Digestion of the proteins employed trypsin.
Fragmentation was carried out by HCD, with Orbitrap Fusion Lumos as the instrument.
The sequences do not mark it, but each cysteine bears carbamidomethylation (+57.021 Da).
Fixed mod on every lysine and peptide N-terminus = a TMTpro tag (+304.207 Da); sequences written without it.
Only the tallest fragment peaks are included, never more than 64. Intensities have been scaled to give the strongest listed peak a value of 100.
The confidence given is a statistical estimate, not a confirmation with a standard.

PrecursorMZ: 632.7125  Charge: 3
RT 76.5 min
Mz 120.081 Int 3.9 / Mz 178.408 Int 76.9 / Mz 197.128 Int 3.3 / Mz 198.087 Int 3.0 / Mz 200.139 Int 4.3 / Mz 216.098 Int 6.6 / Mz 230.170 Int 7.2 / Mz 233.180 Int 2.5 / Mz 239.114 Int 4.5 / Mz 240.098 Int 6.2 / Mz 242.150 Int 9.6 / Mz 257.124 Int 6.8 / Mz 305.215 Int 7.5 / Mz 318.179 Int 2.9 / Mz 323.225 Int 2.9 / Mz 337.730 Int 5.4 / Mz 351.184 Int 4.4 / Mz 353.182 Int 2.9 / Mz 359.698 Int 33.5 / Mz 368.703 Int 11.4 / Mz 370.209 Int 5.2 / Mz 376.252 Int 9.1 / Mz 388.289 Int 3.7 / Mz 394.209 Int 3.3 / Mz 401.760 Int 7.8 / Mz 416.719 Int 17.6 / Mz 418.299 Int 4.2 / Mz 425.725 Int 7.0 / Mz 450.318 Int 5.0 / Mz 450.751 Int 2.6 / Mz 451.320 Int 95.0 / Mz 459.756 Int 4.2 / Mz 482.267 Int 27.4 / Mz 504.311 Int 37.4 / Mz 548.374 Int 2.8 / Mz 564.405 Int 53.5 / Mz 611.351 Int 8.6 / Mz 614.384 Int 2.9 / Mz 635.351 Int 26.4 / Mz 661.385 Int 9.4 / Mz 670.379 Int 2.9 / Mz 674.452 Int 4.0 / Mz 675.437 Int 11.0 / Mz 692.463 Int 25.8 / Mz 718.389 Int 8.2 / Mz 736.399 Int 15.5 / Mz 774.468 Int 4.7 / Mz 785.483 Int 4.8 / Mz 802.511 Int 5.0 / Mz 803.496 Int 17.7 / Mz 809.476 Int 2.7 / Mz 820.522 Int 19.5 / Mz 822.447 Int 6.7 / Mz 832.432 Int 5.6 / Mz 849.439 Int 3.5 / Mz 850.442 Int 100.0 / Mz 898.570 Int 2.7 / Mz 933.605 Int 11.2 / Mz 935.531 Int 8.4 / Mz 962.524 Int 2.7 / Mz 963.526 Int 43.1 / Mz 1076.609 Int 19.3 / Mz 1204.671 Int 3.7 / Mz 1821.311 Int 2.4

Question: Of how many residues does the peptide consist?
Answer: A total of 11 residues.

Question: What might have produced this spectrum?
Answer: AQMTNILQQIK (near certain, 99%)

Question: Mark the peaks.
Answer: {"850.442": "b5+", "451.320": "y1+", "564.405": "y2+", "963.526": "b6+", "504.311": "b2+", "635.351": "b3+", "692.463": "y3+", "820.522": "y4+", "1076.609": "b7+", "803.496": "y4-NH3+", "736.399": "b4+", "933.605": "y5+", "675.437": "y3-NH3+", "242.150": "LQ internal", "376.252": "b1+", "935.531": "a6+", "718.389": "b4-H2O+", "305.215": "tag ion", "257.124": "QQ internal", "822.447": "a5+", "216.098": "TN internal", "832.432": "b5-H2O+", "370.209": "LQQ internal", "802.511": "y4-H2O+", "674.452": "y3-H2O+", "1204.671": "b8+", "198.087": "TN-H2O internal"}

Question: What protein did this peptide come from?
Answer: RING finger protein 214 (RNF214, Q8ND24), residues 572 to 582.

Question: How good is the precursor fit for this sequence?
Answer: Taking 632.7126 as the calculated m/z, the error equals -0.1 ppm.

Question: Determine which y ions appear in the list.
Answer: y1, y2, y3, y4 and y5.